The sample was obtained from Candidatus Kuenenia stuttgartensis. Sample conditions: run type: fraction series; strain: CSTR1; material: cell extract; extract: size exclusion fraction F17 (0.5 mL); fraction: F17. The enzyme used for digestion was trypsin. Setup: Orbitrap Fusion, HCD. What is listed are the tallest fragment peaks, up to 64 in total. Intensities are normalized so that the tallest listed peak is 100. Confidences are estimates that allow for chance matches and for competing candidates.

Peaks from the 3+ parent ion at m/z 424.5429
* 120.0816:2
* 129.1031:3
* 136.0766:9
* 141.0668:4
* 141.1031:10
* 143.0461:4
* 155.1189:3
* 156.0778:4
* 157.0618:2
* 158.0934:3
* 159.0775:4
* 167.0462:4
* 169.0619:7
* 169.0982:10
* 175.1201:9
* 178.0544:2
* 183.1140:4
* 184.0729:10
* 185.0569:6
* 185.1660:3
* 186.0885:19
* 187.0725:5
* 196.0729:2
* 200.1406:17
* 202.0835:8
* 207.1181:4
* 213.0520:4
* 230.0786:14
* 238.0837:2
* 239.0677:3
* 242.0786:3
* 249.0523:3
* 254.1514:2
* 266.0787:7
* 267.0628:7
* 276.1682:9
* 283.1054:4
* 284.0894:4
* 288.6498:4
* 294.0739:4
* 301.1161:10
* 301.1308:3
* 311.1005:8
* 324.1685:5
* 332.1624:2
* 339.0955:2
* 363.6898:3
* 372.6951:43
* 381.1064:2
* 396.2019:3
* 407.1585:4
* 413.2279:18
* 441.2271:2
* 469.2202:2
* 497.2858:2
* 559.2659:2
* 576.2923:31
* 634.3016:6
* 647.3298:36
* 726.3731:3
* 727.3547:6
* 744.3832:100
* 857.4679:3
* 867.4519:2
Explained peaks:
744.3832  y6
372.6951  y6^2+
647.3298  y5
576.2923  y4
186.0885  internal-AN
413.2279  y3
230.0786  b2
169.0982  internal-PA
301.1161  b3
141.1031  internal-PA-28
175.1201  y1
276.1682  y2
136.0766  Imm-Y
202.0835  a2
727.3547  y6-17
324.1685  y5^2+
187.0725  internal-DA
283.1054  b3-18
288.6498  y4^2+
159.0775  internal-DA-28
213.0520  b2-17
284.0894  b3-17
207.1181  y3^2+
396.2019  y3-17
363.6898  y6-18^2+
857.4679  y7
301.1308  internal-YH
726.3731  y6-18
158.0934  y1-17
469.2202  internal-PAYH
332.1624  internal-PAY
559.2659  y4-17
Sequence: NDANIPAYHTR, 99%
Chemical formula: C54H82N18O18
Theoretical neutral mass: 1270.6054 Da
Explained intensity: 74%
Protein's organism: Kuenenia stuttgartiensis
Residues whose order the peaks leave open: N1-D2